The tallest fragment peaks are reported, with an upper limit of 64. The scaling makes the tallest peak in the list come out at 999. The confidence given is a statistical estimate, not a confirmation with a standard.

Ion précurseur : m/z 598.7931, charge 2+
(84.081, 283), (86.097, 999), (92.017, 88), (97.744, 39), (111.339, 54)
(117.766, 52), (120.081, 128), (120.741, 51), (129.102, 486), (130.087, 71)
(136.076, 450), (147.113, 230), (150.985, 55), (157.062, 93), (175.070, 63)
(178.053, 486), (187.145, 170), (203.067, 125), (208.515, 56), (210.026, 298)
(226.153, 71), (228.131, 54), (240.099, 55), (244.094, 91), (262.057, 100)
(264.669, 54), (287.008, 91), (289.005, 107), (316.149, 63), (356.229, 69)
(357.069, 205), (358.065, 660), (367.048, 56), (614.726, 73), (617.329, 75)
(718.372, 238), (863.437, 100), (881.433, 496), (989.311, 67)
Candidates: {"SDIYTDQQVK": "high"}
Calculated mass: 1195.5721 Da
Precursor error: -0.4 ppm
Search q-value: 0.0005
Source protein: Methylamine utilization protein MauG (SAMN05444388_104247, A0A1M5MQA8)
Species: Flavobacterium johnsoniae
Marked peaks:
(84.081, 283) <K-NH3 immonium>, (86.097, 999) <L/I immonium>, (92.017, 88) <none>, (97.744, 39) <none>, (111.339, 54) <none>
(117.766, 52) <none>, (120.081, 128) <none>, (120.741, 51) <none>, (129.102, 486) <y1-H2O>, (130.087, 71) <y1-NH3>
(136.076, 450) <Y immonium>, (147.113, 230) <y1>, (150.985, 55) <none>, (157.062, 93) <none>, (175.070, 63) <a2>
(178.053, 486) <none>, (187.145, 170) <none>, (203.067, 125) <b2>, (208.515, 56) <none>, (210.026, 298) <none>
(226.153, 71) <none>, (228.131, 54) <none>, (240.099, 55) <none>, (244.094, 91) <internal DQ>, (262.057, 100) <none>
(264.669, 54) <none>, (287.008, 91) <none>, (289.005, 107) <none>, (316.149, 63) <b3>, (356.229, 69) <y3-H2O>
(357.069, 205) <none>, (358.065, 660) <none>, (367.048, 56) <none>, (614.726, 73) <none>, (617.329, 75) <y5>
(718.372, 238) <y6>, (863.437, 100) <y7-H2O>, (881.433, 496) <y7>, (989.311, 67) <none>

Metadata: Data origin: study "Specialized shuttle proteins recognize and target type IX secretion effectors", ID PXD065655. Sample: Flavobacterium johnsoniae. Recorded for this sample: strain: CJ1827 (streptomycin-resistant derivative of ATCC 17061); material: cell lysate; medium: Casitone Yeast Extract (CYE); extract: anti-GFP co-immunoprecipitation after DSSO cross-linking. Protein cleavage by trypsin. Spectrometer: Q Exactive Plus. Fragments with a clear isotope pattern were recalculated as singly charged ions.